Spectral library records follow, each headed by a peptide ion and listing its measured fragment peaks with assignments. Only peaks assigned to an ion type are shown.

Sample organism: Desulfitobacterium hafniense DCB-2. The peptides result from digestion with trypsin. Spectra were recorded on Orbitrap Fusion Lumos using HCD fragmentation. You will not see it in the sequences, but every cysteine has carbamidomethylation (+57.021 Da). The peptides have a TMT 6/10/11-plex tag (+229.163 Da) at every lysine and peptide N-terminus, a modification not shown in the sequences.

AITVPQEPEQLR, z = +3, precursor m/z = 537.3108
mz=158.093 height=375 label=y1-NH3; mz=175.120 height=1609 label=y1; mz=198.125 height=1086 label=int. PQ-CO; mz=199.109 height=420 label=int. EP-CO; mz=226.120 height=4035 label=int. PQ;
mz=227.104 height=648 label=int. EP; mz=230.171 height=1086 label=tag ion; mz=240.099 height=433 label=int. QE-H2O; mz=258.110 height=728 label=int. QE; mz=273.214 height=627 label=a1;
mz=288.204 height=529 label=y2; mz=301.209 height=2333 label=b1; mz=321.684 height=1033 label=y5++; mz=355.163 height=3152 label=int. PQE; mz=386.298 height=812 label=a2;
mz=399.237 height=348 label=y3-NH3; mz=414.294 height=3386 label=b2; mz=416.263 height=1490 label=y3; mz=468.247 height=355 label=int. PEQL; mz=487.347 height=815 label=a3;
mz=490.248 height=394 label=y8-NH3++; mz=497.331 height=3593 label=b3-H2O; mz=515.342 height=9999 label=b3; mz=545.306 height=1226 label=y4; mz=586.415 height=1620 label=a4;
mz=596.400 height=2085 label=b4-H2O; mz=614.410 height=5854 label=b4; mz=625.333 height=831 label=y5-NH3; mz=642.359 height=9843 label=y5; mz=753.392 height=817 label=y6-H2O;
mz=771.402 height=2998 label=y6; mz=882.436 height=1440 label=y7-NH3; mz=899.461 height=1857 label=y7; mz=996.514 height=2015 label=y8
Confidence: high

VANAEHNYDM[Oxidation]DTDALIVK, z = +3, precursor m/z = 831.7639
mz=110.072 height=8222 label=imm H; mz=136.076 height=1393 label=imm Y; mz=230.171 height=9999 label=tag ion; mz=252.110 height=1187 label=int. HN; mz=329.240 height=1420 label=b1;
mz=376.278 height=6557 label=y1; mz=400.278 height=1423 label=b2; mz=426.235 height=2644 label=b6++; mz=475.346 height=5600 label=y2; mz=483.257 height=2429 label=b7++;
mz=514.321 height=1742 label=b3; mz=585.359 height=2759 label=b4; mz=588.432 height=3496 label=y3; mz=622.303 height=1216 label=b9++; mz=686.406 height=1514 label=a5;
mz=714.402 height=7441 label=b5; mz=772.553 height=1396 label=y5; mz=851.459 height=1915 label=b6; mz=887.581 height=1206 label=y6
Confidence: high

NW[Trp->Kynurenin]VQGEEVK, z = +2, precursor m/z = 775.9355
mz=230.171 height=8501 label=tag ion; mz=316.220 height=1264 label=a1; mz=344.215 height=3185 label=b1; mz=376.278 height=5010 label=y1; mz=475.347 height=3188 label=y2;
mz=534.290 height=9999 label=b2; mz=604.390 height=2379 label=y3; mz=605.364 height=2596 label=a3; mz=633.359 height=4818 label=b3; mz=733.429 height=1445 label=y4;
mz=761.418 height=3072 label=b4; mz=766.931 height=568 label=prec-H2O++; mz=767.423 height=1478 label=prec-NH3++; mz=790.454 height=4967 label=y5; mz=818.440 height=1424 label=b5;
mz=900.503 height=1102 label=y6-H2O; mz=901.488 height=1941 label=y6-NH3; mz=918.514 height=3364 label=y6; mz=919.491 height=1166 label=a6; mz=947.483 height=2774 label=b6;
mz=1017.583 height=2279 label=y7; mz=1048.532 height=1111 label=a7; mz=1076.526 height=3883 label=b7; mz=1175.595 height=1415 label=b8; mz=1190.631 height=1326 label=y8-NH3;
mz=1207.658 height=1192 label=y8
Confidence: fairly high

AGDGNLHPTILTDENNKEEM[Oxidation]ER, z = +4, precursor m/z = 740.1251
mz=110.072 height=7070 label=imm H; mz=171.114 height=909 label=int. PT-CO; mz=175.120 height=951 label=y1; mz=181.098 height=1306 label=int. PT-H2O; mz=199.109 height=1333 label=int. PT;
mz=230.171 height=1213 label=tag ion; mz=235.120 height=792 label=int. HP; mz=294.183 height=943 label=int. PTI-H2O; mz=301.209 height=421 label=b1; mz=312.193 height=764 label=int. PTI;
mz=387.200 height=541 label=y3-CH4SO; mz=447.737 height=773 label=b7++; mz=473.258 height=2110 label=b3; mz=516.244 height=424 label=y4-CH4SO; mz=530.280 height=1240 label=b4;
mz=537.783 height=391 label=b9-H2O++; mz=616.328 height=1927 label=a5; mz=644.323 height=9999 label=b5; mz=680.342 height=1537 label=y9-CH4SO++; mz=712.342 height=456 label=y9++;
mz=729.412 height=4831 label=a6; mz=757.407 height=7070 label=b6; mz=788.379 height=1114 label=y11-CH4SO++; mz=820.378 height=411 label=y11++; mz=844.921 height=1593 label=y12-CH4SO++;
mz=866.471 height=1036 label=a7; mz=876.921 height=438 label=y12++; mz=894.467 height=1348 label=b7; mz=1000.514 height=3945 label=y15-CH4SO++; mz=1032.514 height=745 label=y15++;
mz=1575.748 height=580 label=y11-CH4SO
Confidence: high

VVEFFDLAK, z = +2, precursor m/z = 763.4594
mz=120.081 height=547 label=imm F; mz=229.119 height=590 label=int. VE; mz=230.171 height=9999 label=tag ion; mz=301.245 height=3772 label=a1; mz=329.241 height=5590 label=b1;
mz=376.189 height=401 label=int. VEF; mz=376.278 height=3410 label=y1; mz=400.315 height=682 label=a2; mz=410.173 height=718 label=int. FFD; mz=428.310 height=3056 label=b2;
mz=447.316 height=2641 label=y2; mz=529.358 height=1091 label=a3; mz=557.353 height=5156 label=b3; mz=560.401 height=4448 label=y3; mz=675.428 height=1798 label=y4;
mz=704.422 height=2549 label=b4; mz=754.454 height=286 label=prec-H2O++; mz=822.497 height=1937 label=y5; mz=851.491 height=1127 label=b5; mz=966.518 height=7641 label=b6;
mz=969.566 height=2165 label=y6; mz=1051.608 height=355 label=a7; mz=1079.603 height=1863 label=b7; mz=1098.609 height=2043 label=y7; mz=1150.641 height=1256 label=b8;
mz=1197.678 height=2802 label=y8
Confidence: high